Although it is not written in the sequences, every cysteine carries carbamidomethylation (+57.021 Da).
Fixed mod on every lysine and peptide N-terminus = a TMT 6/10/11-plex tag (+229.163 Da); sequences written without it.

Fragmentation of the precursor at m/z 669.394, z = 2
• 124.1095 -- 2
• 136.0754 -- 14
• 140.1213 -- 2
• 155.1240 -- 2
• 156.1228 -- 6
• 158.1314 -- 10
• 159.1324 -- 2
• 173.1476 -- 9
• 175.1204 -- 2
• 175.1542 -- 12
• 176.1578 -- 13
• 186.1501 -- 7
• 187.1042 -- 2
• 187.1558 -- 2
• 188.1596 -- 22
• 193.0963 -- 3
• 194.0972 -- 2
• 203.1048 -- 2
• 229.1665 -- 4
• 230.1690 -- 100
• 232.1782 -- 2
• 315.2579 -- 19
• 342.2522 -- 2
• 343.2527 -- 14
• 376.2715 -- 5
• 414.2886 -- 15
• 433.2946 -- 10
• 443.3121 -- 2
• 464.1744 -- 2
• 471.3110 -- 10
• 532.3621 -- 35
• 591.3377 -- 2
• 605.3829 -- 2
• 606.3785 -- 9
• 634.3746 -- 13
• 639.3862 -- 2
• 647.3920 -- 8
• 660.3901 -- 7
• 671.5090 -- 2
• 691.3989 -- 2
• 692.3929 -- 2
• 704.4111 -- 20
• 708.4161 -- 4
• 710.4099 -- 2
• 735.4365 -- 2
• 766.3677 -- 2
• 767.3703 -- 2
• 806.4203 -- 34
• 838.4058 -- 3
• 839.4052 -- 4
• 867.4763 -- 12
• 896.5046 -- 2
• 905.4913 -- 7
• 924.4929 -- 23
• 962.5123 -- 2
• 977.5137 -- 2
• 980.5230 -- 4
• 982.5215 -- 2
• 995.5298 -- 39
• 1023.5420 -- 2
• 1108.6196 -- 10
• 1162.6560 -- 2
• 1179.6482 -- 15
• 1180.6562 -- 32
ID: IAGYGDVGK
P(correct): 99%
Close rivals: none found
PTMs: only the fixed ones; Theoretical neutral mass: 1336.7756 Da; Share of listed intensity explained: 66%; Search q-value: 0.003; Measured neutral mass: 1336.773 Da; Order not fixed by the main ion series: none
Ion assignments: 136.0754 [imm(Y)]; 230.1690 [cleaved tag]; 315.2579 [a1]; 343.2527 [b1]; 376.2715 [y1]; 414.2886 [b2]; 433.2946 [y2]; 443.3121 [a3]; 471.3110 [b3]; 532.3621 [y3]; 606.3785 [a4]; 634.3746 [b4]; 647.3920 [y4]; 660.3901 [prec-H2O++]; 691.3989 [b5]; 704.4111 [y5]; 806.4203 [b6]; 867.4763 [y6]; 905.4913 [b7]; 924.4929 [y7]; 962.5123 [b8]; 977.5137 [y8-H2O]; 995.5298 [y8]

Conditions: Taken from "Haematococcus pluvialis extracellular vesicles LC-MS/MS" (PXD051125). EVs isolated from culture medium; proteins extracted with an exosome protein kit, reduced with DTT, alkylated with iodoacetamide, trypsin digested, C18 desalted, TMT labelled, HPLC fractionated, LC-MS/MS, MaxQuant. Conditions of this sample: organism: Haematococcus pluvialis; material: extracellular vesicles from culture medium; treatment: high light (350 µmol/m2/s) and sodium acetate (45 mM) stress; extract: exosome protein extraction kit, tryptic peptides; method: TMT labelling, HPLC fractionation, LC-MS/MS. Protease: trypsin.